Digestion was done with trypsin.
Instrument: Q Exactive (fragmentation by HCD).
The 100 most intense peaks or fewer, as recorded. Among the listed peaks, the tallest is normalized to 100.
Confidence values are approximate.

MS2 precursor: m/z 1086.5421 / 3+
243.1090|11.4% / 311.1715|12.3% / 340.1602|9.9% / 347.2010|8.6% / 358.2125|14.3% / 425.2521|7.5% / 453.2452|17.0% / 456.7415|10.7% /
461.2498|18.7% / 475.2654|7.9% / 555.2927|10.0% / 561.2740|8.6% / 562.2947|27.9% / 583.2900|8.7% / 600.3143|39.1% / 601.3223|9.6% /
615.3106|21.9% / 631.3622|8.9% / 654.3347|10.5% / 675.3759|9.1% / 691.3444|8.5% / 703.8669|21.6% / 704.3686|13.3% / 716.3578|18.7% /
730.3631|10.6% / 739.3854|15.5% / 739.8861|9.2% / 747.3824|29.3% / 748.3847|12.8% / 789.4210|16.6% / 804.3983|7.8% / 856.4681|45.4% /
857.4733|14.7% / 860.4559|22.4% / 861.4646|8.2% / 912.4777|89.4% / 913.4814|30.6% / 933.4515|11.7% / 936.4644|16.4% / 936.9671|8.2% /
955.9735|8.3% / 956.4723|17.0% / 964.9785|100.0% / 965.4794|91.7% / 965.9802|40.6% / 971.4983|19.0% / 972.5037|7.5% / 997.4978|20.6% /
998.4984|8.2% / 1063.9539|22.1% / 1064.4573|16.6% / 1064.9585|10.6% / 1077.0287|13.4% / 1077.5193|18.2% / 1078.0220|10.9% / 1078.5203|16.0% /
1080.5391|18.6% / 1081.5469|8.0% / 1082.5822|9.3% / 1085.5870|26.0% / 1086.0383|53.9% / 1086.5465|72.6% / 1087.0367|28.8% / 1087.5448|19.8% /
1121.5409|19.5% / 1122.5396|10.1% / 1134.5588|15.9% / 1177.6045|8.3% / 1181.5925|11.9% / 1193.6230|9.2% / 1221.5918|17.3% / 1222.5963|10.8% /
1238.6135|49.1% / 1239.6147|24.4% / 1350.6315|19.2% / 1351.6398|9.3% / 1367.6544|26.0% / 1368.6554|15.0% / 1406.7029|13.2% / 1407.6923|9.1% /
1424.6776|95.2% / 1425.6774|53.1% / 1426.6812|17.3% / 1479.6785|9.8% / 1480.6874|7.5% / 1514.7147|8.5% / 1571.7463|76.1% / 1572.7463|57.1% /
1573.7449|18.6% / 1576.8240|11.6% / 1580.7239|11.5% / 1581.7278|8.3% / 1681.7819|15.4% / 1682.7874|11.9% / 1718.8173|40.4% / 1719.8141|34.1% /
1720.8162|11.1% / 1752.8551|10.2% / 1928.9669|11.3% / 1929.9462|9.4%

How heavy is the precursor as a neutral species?
Taking the proton mass 1.00728 off the m/z and then multiplying by 3 gives 3256.604 Da.

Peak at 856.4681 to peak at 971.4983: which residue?
A difference of 115.0302 is observed; it matches aspartate (D), residue mass 115.0269.

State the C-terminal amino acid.
It is lysine (K).

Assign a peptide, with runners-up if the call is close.
ASVDPAKAEQPVNVAVTTEESYDPQGLWQK
P(correct): 0.99
Lower-ranked matches: none

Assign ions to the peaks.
{"856.4681": "y7", "703.8669": "b14++", "997.4978": "b10", "1350.6315": "y11", "971.4983": "y8", "461.2498": "y3", "1080.5391": "precursor-H2O+++", "1221.5918": "y10", "1134.5588": "y9", "739.3854": "b15++", "1681.7819": "y14", "857.4733": "y7 isotope", "704.3686": "b14++ isotope", "311.1715": "int(PVN)", "1682.7874": "y14 isotope", "1576.8240": "b16", "1580.7239": "y13", "1222.5963": "y10 isotope", "654.3347": "b13++", "1479.6785": "y12", "1351.6398": "y11 isotope", "1193.6230": "b12", "739.8861": "b15++ isotope", "631.3622": "y5", "1581.7278": "y13 isotope", "998.4984": "b10 isotope", "972.5037": "y8 isotope", "1480.6874": "y12 isotope"}

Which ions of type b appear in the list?
b10, b12, b13, b14, b15 and b16.

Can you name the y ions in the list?
y3, y5, y7, y8, y9, y10, y11, y12, y13 and y14.